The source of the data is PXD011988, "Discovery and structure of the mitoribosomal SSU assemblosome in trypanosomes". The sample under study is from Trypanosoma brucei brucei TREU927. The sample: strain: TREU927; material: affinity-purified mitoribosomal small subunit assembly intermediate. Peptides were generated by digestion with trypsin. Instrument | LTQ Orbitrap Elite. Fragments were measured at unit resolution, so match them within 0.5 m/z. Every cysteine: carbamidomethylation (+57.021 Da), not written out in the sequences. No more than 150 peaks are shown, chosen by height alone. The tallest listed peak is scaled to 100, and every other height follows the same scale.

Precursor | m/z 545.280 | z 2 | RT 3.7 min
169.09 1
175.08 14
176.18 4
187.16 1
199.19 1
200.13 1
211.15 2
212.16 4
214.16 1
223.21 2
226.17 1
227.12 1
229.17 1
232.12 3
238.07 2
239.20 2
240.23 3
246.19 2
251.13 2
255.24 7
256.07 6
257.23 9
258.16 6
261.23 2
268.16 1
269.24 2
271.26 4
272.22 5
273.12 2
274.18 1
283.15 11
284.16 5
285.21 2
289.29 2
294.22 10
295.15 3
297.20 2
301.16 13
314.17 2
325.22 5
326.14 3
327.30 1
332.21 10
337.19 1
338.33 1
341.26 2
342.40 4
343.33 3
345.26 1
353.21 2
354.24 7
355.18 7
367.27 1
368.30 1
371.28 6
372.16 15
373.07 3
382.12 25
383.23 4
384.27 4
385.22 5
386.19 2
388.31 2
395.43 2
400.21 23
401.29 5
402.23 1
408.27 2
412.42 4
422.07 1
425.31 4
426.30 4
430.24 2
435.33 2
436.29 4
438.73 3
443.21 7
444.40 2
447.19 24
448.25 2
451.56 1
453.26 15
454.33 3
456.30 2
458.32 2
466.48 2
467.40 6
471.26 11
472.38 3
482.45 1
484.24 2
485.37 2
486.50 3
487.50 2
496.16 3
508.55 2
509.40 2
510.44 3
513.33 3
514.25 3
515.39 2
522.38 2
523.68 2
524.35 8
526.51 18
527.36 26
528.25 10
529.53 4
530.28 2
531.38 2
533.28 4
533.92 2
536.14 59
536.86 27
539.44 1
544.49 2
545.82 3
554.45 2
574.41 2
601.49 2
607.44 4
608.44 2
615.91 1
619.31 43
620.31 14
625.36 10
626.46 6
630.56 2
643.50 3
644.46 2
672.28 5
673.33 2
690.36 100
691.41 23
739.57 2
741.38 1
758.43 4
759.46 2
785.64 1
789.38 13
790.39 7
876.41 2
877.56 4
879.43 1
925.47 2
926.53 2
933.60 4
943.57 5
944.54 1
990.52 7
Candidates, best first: {"VGGSVAATN[+0.9840]GQK": 0.99}
Molecular formula: C44H76N14O18; Monoisotopic mass: 1088.5462 Da; Intensity explained: 53%; Bond coverage: 6 of 11; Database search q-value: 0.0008; From protein: Glutaredoxin domain-containing protein (Tb07.29K4.100, Q57VU7); Protein's organism: Trypanosoma brucei; Order not fixed by the main ion series: G2-S4, A7-T8, G10-K12
Peak assignments:
257.23  y2-H2O+
283.15  b4-H2O+
301.16  b4+
332.21  y3+
372.16  a5+
382.12  b5-H2O+
383.23  b5-H2O+ isotope
400.21  b5+
401.29  b5+ isotope
447.19  y4+
448.25  y4+ isotope
453.26  b6-H2O+
454.33  b6-H2O+ isotope
471.26  b6+
472.38  b6+ isotope
524.35  b7-H2O+
536.14  p-H2O++
619.31  y6+
620.31  y6+ isotope
625.36  b8-H2O+
690.36  y7+
691.41  y7+ isotope
758.43  b9+
759.46  b9+ isotope
789.38  y8+
790.39  y8+ isotope
925.47  b11-H2O+
926.53  b11-H2O+ isotope
990.52  y11+